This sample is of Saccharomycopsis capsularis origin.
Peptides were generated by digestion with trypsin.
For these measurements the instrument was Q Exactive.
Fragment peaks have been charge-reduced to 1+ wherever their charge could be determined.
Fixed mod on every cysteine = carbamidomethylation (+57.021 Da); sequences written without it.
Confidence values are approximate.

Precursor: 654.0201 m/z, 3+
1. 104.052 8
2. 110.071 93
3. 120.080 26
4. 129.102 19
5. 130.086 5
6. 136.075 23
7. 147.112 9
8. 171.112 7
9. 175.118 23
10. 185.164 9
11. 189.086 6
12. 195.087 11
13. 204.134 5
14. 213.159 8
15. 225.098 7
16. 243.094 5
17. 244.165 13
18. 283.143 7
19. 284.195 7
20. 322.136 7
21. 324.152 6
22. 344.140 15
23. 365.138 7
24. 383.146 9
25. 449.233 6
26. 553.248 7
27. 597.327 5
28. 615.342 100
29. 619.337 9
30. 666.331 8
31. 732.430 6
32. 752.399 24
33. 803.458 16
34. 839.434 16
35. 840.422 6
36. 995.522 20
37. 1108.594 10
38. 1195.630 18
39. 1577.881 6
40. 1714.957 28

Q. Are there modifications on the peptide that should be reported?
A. Modifications to report: none.

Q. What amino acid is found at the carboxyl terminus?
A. Arginine, written R.

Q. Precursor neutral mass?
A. Using (m/z − 1.00728) × 3, the mass is 1959.038 Da.

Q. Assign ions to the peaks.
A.
104.052	immonium M
110.071	immonium H
171.112	GL internal
175.118	y1
185.164	LV-CO internal
195.087	HG internal
213.159	LV internal
225.098	SH internal
284.195	GLL internal
365.138	b3-H2O
383.146	b3
553.248	b5
597.327	y5-H2O
615.342	y5
666.331	b6
752.399	y6
839.434	y7
995.522	y9
1108.594	y10
1195.630	y11
1577.881	y15
1714.957	y16

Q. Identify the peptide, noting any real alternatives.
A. MNHGLLVSLGVSHPTLER
Confidence in the match: 99%
Also possible: nothing close

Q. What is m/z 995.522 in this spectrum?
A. You are looking at y9 at m/z 995.522, which corresponds to the last 9 residues (GVSHPTLER), charge 1+.

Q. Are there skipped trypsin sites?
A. Count: 0.

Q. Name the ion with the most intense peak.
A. The peak at m/z 615.342 is the ion y5, which here means the last 5 residues (PTLER), charge 1+.